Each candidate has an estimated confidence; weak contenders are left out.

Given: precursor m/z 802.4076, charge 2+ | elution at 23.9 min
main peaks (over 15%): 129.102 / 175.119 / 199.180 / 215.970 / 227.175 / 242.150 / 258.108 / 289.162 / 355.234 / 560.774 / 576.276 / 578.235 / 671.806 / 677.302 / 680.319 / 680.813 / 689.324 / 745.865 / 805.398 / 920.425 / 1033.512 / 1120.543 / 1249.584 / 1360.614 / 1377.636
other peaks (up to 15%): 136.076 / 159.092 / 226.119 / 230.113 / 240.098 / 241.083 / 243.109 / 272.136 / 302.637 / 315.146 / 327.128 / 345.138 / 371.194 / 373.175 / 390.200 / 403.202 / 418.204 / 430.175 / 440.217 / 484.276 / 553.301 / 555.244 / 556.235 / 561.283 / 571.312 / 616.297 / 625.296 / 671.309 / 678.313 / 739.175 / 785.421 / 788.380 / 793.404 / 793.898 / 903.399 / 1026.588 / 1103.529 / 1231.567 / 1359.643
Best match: LIQESLDKVC(+57.02)ENR (99%)
Modified residues: carbamidomethylation on C10; Formula: C66H114N20O24S; Theoretical neutral mass: 1602.8036 Da; Intensity explained: 82%; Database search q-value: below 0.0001; Measured neutral mass: 1602.801 Da
Fragment annotation: 199.18 a2; 680.81 y11-17^2; 805.40 y6; 1120.54 y9; 920.43 y7; 1249.58 y10; 578.24 y4; 680.32 y11-18^2; 689.32 y11^2; 289.16 y2; 677.30 y5; 1033.51 y8; 227.18 b2; 258.11 int. QE; 1377.64 y11; 175.12 y1; 745.87 y12^2; 355.23 b3; 1360.61 y11-17; 560.77 y9^2; 242.15 int. IQ; 625.30 y10^2; 230.11 int. QE-28; 418.20 y3; 345.14 int. QES; 793.90 parent-17^2; 484.28 b4; 1231.57 y10-18; 240.10 int. QE-18; 903.40 y7-17; 327.13 int. QES-18; 272.14 y2-17; 371.19 int. IQE; 1359.64 y11-18; 403.20 y6^2; 793.40 parent-18^2; 1026.59 b9; 553.30 b5-18; 571.31 b5

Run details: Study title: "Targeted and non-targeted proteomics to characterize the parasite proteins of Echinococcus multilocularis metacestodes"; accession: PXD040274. In terms of species, the sample is from Echinococcus multilocularis. Sample details: material: metacestode vesicle tissue; method: nanoLC C18, Q Exactive, data-dependent label-free. Enzymatic digestion was performed using trypsin. Precursors were fragmented using HCD.